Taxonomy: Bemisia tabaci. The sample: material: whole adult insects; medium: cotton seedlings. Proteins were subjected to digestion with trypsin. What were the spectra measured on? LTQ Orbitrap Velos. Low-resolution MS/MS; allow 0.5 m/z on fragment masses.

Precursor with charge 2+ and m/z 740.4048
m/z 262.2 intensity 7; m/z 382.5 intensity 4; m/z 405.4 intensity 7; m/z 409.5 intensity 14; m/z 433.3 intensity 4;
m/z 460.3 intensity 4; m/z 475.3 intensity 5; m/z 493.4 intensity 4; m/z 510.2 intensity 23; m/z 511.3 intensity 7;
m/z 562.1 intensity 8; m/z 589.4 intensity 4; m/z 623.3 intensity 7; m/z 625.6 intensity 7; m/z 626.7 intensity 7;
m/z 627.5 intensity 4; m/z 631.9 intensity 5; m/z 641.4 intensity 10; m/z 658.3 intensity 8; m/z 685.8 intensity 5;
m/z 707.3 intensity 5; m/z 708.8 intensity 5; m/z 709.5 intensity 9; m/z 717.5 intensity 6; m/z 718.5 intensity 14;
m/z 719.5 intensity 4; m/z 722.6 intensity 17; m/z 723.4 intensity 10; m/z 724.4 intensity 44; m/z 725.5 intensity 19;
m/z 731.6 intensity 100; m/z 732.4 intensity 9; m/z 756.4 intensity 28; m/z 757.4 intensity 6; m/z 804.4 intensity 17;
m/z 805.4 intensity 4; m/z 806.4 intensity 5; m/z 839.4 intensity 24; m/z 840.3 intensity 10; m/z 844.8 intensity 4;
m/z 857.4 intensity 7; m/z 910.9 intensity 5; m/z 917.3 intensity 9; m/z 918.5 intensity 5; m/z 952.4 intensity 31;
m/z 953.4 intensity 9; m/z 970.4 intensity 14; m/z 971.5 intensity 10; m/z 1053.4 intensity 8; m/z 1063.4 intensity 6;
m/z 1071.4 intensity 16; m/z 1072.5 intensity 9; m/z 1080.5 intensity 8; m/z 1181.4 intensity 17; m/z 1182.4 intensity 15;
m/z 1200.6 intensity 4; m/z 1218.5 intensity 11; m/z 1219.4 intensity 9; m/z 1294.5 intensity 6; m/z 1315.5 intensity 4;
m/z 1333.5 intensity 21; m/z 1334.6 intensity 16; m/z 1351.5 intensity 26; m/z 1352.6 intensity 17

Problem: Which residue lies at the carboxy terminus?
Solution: Lysine (K)

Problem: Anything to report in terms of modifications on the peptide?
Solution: No modification to report.

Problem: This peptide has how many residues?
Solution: Its length is 13 residues.

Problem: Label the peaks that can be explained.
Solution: y2 (262.2); y4 or b5-18 (510.2); b6 (641.4); y6-17 (707.3); y6 (724.4); y6 M+1 (725.5); precursor-18^2 (731.6); b7 (756.4); b7 M+1 (757.4); y7 or b8-18 (839.4); b8 (857.4); y8 (952.4); b9 (970.4); b9 M+1 (971.5); b10-18 (1053.4); y9-17 (1063.4); b10 (1071.4); b10 M+1 (1072.5); y9 (1080.5); y10 (1181.4); y10 M+1 (1182.4); b11-18 (1200.6); b11 (1218.5); b11 M+1 (1219.4); y11 (1294.5); b12-18 (1315.5); b12 (1333.5); b12 M+1 (1334.6); y12 (1351.5); y12 M+1 (1352.6)

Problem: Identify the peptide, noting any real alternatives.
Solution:
1) KGITQLDTLTFDK - secure

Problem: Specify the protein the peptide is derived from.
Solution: Endoplasmic reticulum resident protein 29 (BEMITA_LOCUS688, A0A9P0A0Y6), residues 23 to 35.

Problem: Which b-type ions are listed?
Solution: b6, b7, b8, b9, b10, b11 and b12.